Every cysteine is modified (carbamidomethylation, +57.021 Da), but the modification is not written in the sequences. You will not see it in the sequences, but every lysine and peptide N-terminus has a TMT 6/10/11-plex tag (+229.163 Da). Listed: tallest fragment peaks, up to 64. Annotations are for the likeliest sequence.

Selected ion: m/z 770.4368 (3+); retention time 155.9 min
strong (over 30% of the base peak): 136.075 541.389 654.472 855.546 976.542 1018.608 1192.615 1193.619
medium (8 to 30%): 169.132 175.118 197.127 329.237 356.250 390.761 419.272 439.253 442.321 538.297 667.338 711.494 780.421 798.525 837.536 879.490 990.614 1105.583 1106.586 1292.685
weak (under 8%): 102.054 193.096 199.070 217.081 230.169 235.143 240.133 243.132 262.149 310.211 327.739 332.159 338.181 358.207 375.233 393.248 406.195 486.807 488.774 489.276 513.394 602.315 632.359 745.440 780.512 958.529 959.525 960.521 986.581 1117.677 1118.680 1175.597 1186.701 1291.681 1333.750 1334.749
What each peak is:
| m/z | ion |
|---|---|
| 175.118 | y1 +R |
| 262.149 | y2 +S |
| 375.233 | y3 +L |
| 538.297 | y4 +Y |
| 667.338 | y5 +E |
| 780.421 | y6 +L |
| 879.490 | y7 +V |
| 976.542 | y8 +P |
| 488.774 | y8++ |
| 1105.583 | y9 +E |
| 1192.615 | y10 +S |
| 1291.681 | y11 +V |
| 329.237 | b1 +V |
| 442.321 | b2 +L |
| 541.389 | b3 +V |
| 654.472 | b4 +L |
| 711.494 | b5 +G |
| 798.525 | b6 +S |
| 855.546 | b7 +G |
| 1018.608 | b8 +Y |
| 1117.677 | b9 +V |
| 1333.750 | b11 +SE |
| 358.207 | y3-NH3 |
| 958.529 | y8-H2O |
| 1175.597 | y10-NH3 |
| 780.512 | b6-H2O |
| 837.536 | b7-H2O |
| 1186.701 | b10-H2O |
| 513.394 | a3 |
| 990.614 | a8 |
| 169.132 | int(PV-CO) |
| 197.127 | int(PV) |
| 199.070 | int(SE-H2O) |
| 217.081 | int(SE) |
| 243.132 | int(LE) |
| 310.211 | int(PVL) |
| 406.195 | int(LEY) |
| 439.253 | int(EPVL) |
| 602.315 | int(PVLEY) |
| 102.054 | imm E |
| 136.075 | imm Y |
| 230.169 | tag ion |
| 489.276 | y8++ iso1 |
| 959.525 | y8-H2O iso1 |
| 960.521 | y8-H2O iso2 |
| 1106.586 | y9 iso1 |
| 1118.680 | b9 iso1 |
| 1193.619 | y10 iso1 |
Interpretation: VLVLGSGYVSEPVLEYLSR
Estimated probability: 0.99
Molecular formula: C104[13C]4H174N23[15N]O31 | Calculated mass: 2308.2881 Da | Share of listed intensity explained: 90% | Bond coverage: 18 of 18 | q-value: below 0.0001 | Organism: Felis catus | Measured neutral mass: 2308.289 Da | Order taken from the database: none

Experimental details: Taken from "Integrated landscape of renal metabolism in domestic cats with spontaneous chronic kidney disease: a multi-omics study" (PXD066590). Species of origin: Felis catus. The sample: material: kidney cortex. Digestion was done with trypsin. Recorded on Orbitrap Fusion Lumos.